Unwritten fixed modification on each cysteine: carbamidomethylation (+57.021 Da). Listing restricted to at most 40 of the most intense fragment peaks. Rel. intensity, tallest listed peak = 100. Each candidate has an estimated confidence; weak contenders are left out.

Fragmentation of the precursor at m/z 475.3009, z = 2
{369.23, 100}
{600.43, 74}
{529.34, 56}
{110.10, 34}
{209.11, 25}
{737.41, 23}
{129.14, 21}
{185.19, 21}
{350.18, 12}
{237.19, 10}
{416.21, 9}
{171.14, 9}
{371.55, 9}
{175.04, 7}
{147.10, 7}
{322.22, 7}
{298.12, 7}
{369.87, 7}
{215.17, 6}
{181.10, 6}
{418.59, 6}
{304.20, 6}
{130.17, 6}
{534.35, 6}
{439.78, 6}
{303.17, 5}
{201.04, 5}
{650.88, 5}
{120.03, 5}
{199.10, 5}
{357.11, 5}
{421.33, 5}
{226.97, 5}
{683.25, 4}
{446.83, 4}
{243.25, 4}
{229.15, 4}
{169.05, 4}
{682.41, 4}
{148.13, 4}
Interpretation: IVHALLAGR
Confidence: confident
Elemental formula: C43H76N14O10
Calculated mass: 948.5869 Da
Bond coverage: 6 of 8
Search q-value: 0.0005
Assigned peaks:
110.10	imm. H
175.04	y1
185.19	a2
209.11	y4++
215.17	y2-NH3
303.17	y3
322.22	a3
350.18	b3
369.23	y7++
416.21	y4
421.33	b4
529.34	y5
534.35	b5
600.43	y6
737.41	y7

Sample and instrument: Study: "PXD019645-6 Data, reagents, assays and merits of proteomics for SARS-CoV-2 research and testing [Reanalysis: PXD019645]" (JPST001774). Enzymatic digestion was performed using trypsin. Acquisition instrument: Orbitrap Fusion Lumos. Fragments were measured at unit resolution, so match them within 0.5 m/z.